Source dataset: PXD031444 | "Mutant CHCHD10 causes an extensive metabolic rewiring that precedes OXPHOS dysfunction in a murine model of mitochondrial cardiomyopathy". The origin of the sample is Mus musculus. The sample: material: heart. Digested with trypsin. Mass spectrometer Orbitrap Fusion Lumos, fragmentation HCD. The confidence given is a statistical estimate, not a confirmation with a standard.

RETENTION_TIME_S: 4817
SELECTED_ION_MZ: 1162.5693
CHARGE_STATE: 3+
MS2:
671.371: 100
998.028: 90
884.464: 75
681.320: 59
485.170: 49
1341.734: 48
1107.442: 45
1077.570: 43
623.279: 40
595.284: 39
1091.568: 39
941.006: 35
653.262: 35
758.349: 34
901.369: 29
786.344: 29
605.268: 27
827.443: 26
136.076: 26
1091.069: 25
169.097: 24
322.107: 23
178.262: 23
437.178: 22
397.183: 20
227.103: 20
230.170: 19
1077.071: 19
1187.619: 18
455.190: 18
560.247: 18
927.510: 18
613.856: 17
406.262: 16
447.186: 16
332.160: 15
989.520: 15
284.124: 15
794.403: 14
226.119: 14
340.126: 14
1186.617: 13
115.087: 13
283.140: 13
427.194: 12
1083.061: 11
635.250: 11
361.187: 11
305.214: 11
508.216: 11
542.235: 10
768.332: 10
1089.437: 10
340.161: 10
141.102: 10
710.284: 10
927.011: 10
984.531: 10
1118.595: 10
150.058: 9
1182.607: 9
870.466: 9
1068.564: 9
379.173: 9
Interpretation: [TMTpro]-TC[Carbamidomethyl]DIK[TMTpro]DPSQNINWVVPEGGGGPAYN[Deamidated]GM
How sure: 95%
Elemental formula: C139[13C]14H235N35[15N]4O49S2; Calculated mass: 3484.6888 Da; Mass error: -0.8 ppm; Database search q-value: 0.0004; Source protein: Electron transfer flavoprotein-ubiquinone oxidoreductase, mitochondrial (Etfdh, Q921G7); Protein positions: 590-616; Species: Mus musculus; Order taken from the database: C2-D3, P7-Q9, P16-G20, P22-A23, N25-G26
Peak annotations: 150.058 -> y1 +M, 322.107 -> y3 +N[Deamidated]G, 485.170 -> y4 +Y, 653.262 -> y6 +PA, 710.284 -> y7 +G, 1107.442 -> y12, 406.262 -> b1 +[TMTpro]-T, 681.320 -> b3 +C[Carbamidomethyl]D, 794.403 -> b4 +I, 613.856 -> b5(2+) +K[TMTpro], 1341.734 -> b6 +D, 671.371 -> b6(2+), 827.443 -> b9(2+) +PSQ, 884.464 -> b10(2+) +N, 941.006 -> b11(2+) +I, 998.028 -> b12(2+) +N, 1091.069 -> b13(2+) +W, 1089.437 -> y12-H2O, 989.520 -> b12-NH3(2+), 141.102 -> internal PA-CO, 169.097 -> internal PA, 226.119 -> internal GPA, 227.103 -> internal PE, 283.140 -> internal GGPA, 284.124 -> internal PEG, 332.160 -> internal PAY, 427.194 -> internal PSQN, 447.186 -> internal PAYN[Deamidated], 455.190 -> internal PEGGGG, 136.076 -> immonium Y, 305.214 -> cleaved tag, 1091.568 -> b13(2+)+i